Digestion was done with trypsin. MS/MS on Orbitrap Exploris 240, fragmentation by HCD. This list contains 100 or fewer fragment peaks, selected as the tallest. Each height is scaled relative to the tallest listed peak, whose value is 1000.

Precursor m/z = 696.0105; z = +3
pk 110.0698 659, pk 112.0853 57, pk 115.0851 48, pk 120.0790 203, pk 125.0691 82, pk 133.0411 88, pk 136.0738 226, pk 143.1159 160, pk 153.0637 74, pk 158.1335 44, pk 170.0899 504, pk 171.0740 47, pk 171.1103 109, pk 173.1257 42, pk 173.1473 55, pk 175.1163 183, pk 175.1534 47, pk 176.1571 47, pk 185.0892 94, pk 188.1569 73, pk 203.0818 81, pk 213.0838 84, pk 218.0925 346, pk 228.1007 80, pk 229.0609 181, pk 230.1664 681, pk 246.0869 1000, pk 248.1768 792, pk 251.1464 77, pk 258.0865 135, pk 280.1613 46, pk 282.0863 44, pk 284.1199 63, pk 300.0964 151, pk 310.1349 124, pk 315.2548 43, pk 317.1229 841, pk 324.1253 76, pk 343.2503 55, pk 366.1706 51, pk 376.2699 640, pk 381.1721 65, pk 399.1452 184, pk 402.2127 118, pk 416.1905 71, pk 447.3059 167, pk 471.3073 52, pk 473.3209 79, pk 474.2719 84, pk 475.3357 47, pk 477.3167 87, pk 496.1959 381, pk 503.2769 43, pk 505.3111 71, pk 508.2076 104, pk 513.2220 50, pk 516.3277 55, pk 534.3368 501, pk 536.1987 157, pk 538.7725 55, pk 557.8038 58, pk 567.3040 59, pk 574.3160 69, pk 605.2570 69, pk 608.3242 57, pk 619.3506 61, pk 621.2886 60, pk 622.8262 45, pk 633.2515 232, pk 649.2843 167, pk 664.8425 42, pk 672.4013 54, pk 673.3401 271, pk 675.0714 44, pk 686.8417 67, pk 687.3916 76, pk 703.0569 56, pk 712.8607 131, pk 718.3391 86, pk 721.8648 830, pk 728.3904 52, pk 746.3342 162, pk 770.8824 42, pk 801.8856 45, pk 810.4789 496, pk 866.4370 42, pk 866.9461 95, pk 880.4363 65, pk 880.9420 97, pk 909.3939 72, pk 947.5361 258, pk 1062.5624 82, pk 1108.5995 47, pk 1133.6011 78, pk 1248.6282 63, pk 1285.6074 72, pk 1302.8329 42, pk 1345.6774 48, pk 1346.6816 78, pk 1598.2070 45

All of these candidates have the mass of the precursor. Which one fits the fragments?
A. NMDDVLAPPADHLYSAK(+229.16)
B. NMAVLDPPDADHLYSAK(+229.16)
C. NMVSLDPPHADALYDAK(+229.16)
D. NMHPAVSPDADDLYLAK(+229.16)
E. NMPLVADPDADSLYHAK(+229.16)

NMAVLDPPDADHLYSAK(+229.16), listed as B.

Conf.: very high
Peaks accounted for:
b_2 246.0869
b_3 317.1229
y_11(2+) 721.8648
tag ion 230.1664
imm(H) 110.0698
y_1 376.2699
y_3 534.3368
y_5 810.4789
int PPDAD 496.1959
a_2 218.0925
y_10(2+) 673.3401
y_6 947.5361
int PPDADH 633.2515
imm(Y) 136.0738
int PDAD 399.1452
b_2-NH3 229.0609
int PDADHL 649.2843
y_2 447.3059
int AV-CO 143.1159
int PDADH 536.1987
b_3-NH3 300.0964
y_11-H2O(2+) 712.8607
int DPP 310.1349
int AV 171.1103
int DP-CO 185.0892
int DP 213.0838
y_6(2+) 474.2719
y_7 1062.5624
int MA 203.0818
y_8 1133.6011
y_10 13C 1346.6816
int HL 251.1464
int ADH 324.1253
b_4 416.1905
int PPDA 381.1721
int PDA 284.1199
y_9 1248.6282
y_8(2+) 567.3040
y_3-H2O 516.3277
int DHL 366.1706
y_10 1345.6774